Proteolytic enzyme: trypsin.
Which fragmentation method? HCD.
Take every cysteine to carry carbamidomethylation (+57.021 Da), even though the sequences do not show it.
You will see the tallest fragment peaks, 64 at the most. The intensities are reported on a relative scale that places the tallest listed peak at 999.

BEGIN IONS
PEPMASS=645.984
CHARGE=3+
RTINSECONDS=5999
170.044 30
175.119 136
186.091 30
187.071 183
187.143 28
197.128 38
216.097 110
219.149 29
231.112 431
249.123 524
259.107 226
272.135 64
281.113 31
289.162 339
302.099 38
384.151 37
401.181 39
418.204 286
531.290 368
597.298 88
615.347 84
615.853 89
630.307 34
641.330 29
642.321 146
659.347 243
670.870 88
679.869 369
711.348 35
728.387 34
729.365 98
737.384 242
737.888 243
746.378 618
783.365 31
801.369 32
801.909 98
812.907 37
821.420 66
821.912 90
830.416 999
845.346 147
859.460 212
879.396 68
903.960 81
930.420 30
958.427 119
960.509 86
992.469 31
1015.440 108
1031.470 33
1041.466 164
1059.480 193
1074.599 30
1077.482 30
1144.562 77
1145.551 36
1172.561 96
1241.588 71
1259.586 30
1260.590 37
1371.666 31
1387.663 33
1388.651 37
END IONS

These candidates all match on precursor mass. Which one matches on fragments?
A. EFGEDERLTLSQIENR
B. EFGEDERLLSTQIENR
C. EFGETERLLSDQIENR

A: EFGEDERLTLSQIENR. Matched b and y ions per candidate: 15 for A, 12 for B and 9 for C.

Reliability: firm, 99%
Annotation: y1 175.119; int(GE) 187.071; int(SQ) 216.097; a2 249.123; b2-18 259.107; y2-17 272.135; y2 289.162; int(GED) 302.099; y3-17 401.181; y3 418.204; y4 531.290; y10^2+ 615.347; y10^2+ M+1 615.853; y5-18 641.330; y5-17 642.321; y5 659.347; y11-18^2+ 670.870; y11^2+ 679.869; y12-18^2+ 728.387; y12^2+ 737.384; y12^2+ M+1 737.888; y6 746.378; y13^2+ 801.909; y14-18^2+ 821.420; y14-17^2+ 821.912; y14^2+ 830.416; b7-18 845.346; y7 859.460; y15^2+ 903.960; b8-18 958.427; y8 960.509; b9-18 1059.480; b9 1077.482; b10-18 1172.561; b11-18 1259.586; b11-18 M+1 1260.590